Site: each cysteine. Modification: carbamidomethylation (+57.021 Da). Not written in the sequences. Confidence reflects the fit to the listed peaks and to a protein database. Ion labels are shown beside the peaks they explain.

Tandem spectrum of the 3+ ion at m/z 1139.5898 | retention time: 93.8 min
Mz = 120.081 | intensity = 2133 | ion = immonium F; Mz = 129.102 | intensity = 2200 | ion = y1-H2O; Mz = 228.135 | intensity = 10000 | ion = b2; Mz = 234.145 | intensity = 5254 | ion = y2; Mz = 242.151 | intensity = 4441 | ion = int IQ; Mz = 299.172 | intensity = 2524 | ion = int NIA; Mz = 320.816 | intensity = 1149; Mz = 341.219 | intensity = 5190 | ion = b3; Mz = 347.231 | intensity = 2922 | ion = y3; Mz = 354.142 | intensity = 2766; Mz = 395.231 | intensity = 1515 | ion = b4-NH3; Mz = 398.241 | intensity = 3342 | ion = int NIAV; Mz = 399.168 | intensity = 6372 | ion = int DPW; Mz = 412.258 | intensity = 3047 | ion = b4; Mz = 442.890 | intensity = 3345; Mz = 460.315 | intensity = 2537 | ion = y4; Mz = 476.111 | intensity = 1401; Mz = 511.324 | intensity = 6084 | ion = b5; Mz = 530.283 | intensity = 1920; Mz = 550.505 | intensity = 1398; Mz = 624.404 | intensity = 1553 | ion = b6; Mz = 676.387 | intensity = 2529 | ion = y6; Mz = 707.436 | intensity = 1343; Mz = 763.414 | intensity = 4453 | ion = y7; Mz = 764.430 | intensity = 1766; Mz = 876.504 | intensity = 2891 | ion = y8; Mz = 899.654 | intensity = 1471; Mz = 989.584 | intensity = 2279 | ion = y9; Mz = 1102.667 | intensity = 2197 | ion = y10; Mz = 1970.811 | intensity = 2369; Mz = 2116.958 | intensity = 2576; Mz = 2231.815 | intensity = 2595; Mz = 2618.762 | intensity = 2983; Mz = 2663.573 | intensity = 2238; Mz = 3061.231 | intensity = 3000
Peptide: LNIAVIQQNADPWDMSNFEQILLSSELLSK
How sure: fairly confident, 90%
Other possibilities: none found
Molecular formula: C152H242N38O49S
Monoisotopic mass: 3415.7334 Da
Precursor error: +4.2 ppm
Intensity explained: 69%
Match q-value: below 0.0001
From protein: Apolipoprotein N-acyltransferase (lnt, A0A0B7GZB8)
Measured neutral mass: 3415.748 Da
Stretches of unproven order: L1-N2, Q7-Q20, S25-E26, S29-K30

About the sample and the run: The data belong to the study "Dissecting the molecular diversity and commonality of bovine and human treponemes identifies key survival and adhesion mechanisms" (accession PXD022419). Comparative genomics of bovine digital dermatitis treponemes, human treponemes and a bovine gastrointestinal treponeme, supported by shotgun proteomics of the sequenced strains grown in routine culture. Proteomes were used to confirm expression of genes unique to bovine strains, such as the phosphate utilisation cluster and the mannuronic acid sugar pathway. Sample conditions: material: cell pellet. Proteins were subjected to digestion with trypsin. Run on Q Exactive.